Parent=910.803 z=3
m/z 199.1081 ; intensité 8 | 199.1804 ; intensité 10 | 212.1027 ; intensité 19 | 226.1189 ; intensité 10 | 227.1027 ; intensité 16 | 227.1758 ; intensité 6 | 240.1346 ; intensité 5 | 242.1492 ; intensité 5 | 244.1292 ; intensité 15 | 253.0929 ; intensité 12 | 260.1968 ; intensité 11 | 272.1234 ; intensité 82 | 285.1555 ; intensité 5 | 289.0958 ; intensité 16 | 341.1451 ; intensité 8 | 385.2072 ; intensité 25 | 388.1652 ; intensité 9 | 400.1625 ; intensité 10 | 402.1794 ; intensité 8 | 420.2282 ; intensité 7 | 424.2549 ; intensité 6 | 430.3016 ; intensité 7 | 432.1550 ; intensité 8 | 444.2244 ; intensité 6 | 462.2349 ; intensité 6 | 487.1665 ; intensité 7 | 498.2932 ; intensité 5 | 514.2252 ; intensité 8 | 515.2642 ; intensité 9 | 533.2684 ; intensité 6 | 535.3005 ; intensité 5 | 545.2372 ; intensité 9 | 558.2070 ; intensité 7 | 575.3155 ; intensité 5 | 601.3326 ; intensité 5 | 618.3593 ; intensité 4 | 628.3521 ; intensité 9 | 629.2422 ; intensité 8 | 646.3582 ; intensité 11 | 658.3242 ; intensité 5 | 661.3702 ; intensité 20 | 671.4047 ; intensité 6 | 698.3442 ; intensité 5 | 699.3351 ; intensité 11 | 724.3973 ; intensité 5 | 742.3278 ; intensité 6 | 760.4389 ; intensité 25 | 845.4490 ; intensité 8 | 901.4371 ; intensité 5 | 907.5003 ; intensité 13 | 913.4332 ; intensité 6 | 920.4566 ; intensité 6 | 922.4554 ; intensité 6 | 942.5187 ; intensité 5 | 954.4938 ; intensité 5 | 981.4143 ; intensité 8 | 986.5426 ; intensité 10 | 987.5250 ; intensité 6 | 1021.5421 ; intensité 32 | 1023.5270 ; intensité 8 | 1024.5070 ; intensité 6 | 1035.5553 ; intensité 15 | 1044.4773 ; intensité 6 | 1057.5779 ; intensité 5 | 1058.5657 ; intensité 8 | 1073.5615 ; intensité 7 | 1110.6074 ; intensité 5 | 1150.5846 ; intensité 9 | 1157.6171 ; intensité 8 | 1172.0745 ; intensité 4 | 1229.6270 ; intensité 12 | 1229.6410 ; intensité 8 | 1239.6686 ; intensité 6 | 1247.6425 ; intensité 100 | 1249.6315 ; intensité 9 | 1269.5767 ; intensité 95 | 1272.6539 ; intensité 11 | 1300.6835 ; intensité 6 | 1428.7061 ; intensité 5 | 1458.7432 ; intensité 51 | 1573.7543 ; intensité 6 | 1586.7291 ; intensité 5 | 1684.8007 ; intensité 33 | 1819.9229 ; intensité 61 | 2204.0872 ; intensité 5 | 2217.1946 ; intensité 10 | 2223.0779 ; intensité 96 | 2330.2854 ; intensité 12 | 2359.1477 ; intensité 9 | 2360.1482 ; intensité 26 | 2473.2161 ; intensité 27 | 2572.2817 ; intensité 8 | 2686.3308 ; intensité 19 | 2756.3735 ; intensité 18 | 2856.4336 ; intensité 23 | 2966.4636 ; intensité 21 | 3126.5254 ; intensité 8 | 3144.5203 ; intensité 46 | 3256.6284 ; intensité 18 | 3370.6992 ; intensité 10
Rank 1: LSGFGLAIQNGVDPNPENFVC[Carbamidomethyl]AGIIK (confidence 99%)
Modifications: carbamidomethylation on C21 | Formula: C122H192N32O37S | Share of listed intensity explained: 36% | Bonds covered: 16 of 25 | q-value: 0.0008 | From protein: AP-2 complex subunit alpha (NEMVEDRAFT_v1g236331, A7RH33) | Protein's organism: Nematostella vectensis | Precursor neutral mass: 2729.387 Da | Order not fixed by the main ion series: L1-G3, F4-G5, I8-Q9, N10-G11, P14-N15, C21-A22, G23-I24, I25-K26
Explained peaks: {"b3-H2O": 240.1346, "GLA internal": 242.1492, "y2": 260.1968, "GVD internal": 272.1234, "C[Carbamidomethyl]AG internal": 289.0958, "NPE internal": 341.1451, "VC[Carbamidomethyl]AG internal": 388.1652, "C[Carbamidomethyl]AGI internal": 402.1794, "y4": 430.3016, "b5-H2O": 444.2244, "b5": 462.2349, "b6": 575.3155, "a7": 618.3593, "b7-H2O": 628.3521, "b7": 646.3582, "y6": 661.3702, "y7": 760.4389, "y8": 907.5003, "y17-H2O++": 913.4332, "y17++": 922.4554, "y9": 1021.5421, "b11": 1058.5657, "y10": 1150.5846, "b12": 1157.6171, "y11-H2O": 1229.6410, "y11": 1247.6425, "b13": 1272.6539, "y13": 1458.7432, "y14": 1573.7543, "y23": 2473.2161}

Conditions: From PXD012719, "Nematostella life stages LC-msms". The sample comes from Nematostella vectensis. Protease: trypsin. Analysis was carried out on Q Exactive. Peaks come from MaxQuant's processed lists, in which most multiply charged fragments are given as 1+.